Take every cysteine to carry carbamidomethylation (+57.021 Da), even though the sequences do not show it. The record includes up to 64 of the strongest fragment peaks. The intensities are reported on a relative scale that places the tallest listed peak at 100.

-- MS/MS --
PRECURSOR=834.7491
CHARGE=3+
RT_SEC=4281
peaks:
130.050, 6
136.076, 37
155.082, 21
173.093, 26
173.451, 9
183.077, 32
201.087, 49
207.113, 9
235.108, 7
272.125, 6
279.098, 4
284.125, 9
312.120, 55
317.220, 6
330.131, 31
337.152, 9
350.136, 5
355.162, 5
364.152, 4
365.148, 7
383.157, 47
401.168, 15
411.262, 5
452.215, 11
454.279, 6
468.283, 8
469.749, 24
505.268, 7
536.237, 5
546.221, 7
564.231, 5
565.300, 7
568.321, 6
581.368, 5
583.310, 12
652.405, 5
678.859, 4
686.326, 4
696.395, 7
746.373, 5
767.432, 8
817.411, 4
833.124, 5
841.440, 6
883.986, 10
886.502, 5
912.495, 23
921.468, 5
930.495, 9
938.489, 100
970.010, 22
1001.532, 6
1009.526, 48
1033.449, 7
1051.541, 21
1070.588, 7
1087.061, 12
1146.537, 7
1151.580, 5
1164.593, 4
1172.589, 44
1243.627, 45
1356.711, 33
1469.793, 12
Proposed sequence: EAEAYDGPSLIIAYAPCINHGIK
Posterior probability: 0.50
Runners-up: EAEAYDGPSLIIAYAPCINHGLK - 0.50
Fragment assignments, assuming the first: 136.076 immonium Y, 155.082 internal-GP, 173.093 a2, 183.077 b2-H2O, 201.087 b2, 207.113 internal-AY-CO, 235.108 internal-AY, 272.125 internal-AEA, 279.098 internal-YD, 312.120 b3-H2O, 317.220 y3, 330.131 b3, 350.136 internal-AYD, 364.152 internal-EAY, 383.157 b4-H2O, 401.168 b4, 411.262 internal-PSLI, 454.279 y4, 469.749 y8^2, 505.268 y9^2, 536.237 a5, 546.221 b5-H2O, 564.231 b5, 568.321 y5, 678.859 y12^2, 841.440 y7, 883.986 y16^2, 912.495 y17^2, 921.468 y8-NH3, 938.489 y8, 970.010 y18^2, 1009.526 y9, 1033.449 b10, 1051.541 y19^2, 1087.061 y20^2, 1146.537 b11, 1151.580 y21^2, 1172.589 y10, 1243.627 y11, 1356.711 y12, 1469.793 y13

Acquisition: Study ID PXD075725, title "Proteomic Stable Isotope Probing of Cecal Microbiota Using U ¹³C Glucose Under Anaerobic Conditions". Sample details: organism: mouse cecal microbiota; treatment: 100% U-13C glucose labelling; medium: deoxygenated M9 medium with 0.3 g/L sodium thioglycolate; setting: anaerobic incubation. The protein sample was treated with trypsin for digestion. Fragment spectra were generated by HCD and measured on Orbitrap Fusion Lumos.